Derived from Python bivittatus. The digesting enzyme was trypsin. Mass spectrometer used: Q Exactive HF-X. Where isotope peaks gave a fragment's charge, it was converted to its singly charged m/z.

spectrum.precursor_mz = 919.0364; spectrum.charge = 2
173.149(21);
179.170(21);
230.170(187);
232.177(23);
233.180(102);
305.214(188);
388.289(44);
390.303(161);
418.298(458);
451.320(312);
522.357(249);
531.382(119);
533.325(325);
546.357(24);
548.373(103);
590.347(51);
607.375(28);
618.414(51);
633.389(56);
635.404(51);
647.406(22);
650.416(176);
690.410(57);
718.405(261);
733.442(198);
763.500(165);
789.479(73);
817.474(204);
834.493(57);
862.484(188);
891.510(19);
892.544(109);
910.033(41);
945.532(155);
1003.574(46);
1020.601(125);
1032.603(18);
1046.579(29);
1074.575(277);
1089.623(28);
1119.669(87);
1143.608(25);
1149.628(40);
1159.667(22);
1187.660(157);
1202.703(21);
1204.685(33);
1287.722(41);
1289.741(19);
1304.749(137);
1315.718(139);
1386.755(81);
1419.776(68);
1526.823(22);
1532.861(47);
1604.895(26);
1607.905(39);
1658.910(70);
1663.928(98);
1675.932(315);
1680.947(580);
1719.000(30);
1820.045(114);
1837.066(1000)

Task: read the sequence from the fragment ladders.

Precursor m/z 919.0364 at 2+ works out to 1836.058 Da neutral mass.

Beginning at water plus a proton (19.018), read the y ions from the C-terminus:
y1 451.320: +432.302 = K(+304.21)
y2 522.357: +71.037 = A
y3 650.416: +128.059 = Q
y4 763.500: +113.084 = L/I
y5 892.544: +129.044 = E
y6 1020.601: +128.057 = Q
y7 1119.669: +99.068 = V
y9 1304.749: +185.080 = a gap that may be A + N, or G + Q (this step gives no order)
y10 1419.776: +115.027 = D
Taking the last y ion from MH+ leaves 417.29 = L/I with the terminal +304.21

With a proton (1.007) as the starting point, the b ladder from the N-terminus reads:
b1 418.298: +417.291 = L/I with the terminal +304.21
b2 533.325: +115.027 = D
b3 590.347: +57.022 = G
b4 718.405: +128.058 = Q
b5 817.474: +99.069 = V
b6 945.532: +128.058 = Q
b7 1074.575: +129.043 = E
b8 1187.660: +113.085 = L/I
b9 1315.718: +128.058 = Q
b10 1386.755: +71.037 = A
Last b ion to MH+ minus water: 432.30 = K(+304.21)

With a calculated mass of 1836.060 Da, (+304.21)-LDGQVQELQAK(+304.21) is the matched peptide. The steps do not tell L from I, so the letters chosen there are not shown by the ladders.

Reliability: secure
Peak annotations:
305.21,cleaved tag
390.30,a(1)
418.30,b(1)
451.32,y(1)
522.36,y(2)
533.33,b(2)
590.35,b(3)
633.39,y(3)-NH3
650.42,y(3)
690.41,a(4)
718.41,b(4)
763.50,y(4)
789.48,a(5)
817.47,b(5)
892.54,y(5)
910.03,precursor-H2O(2+)
945.53,b(6)
1003.57,y(6)-NH3
1020.60,y(6)
1046.58,a(7)
1074.58,b(7)
1119.67,y(7)
1159.67,a(8)
1187.66,b(8)
1287.72,y(9)-NH3
1304.75,y(9)
1315.72,b(9)
1386.76,b(10)
1419.78,y(10)
1837.07,precursor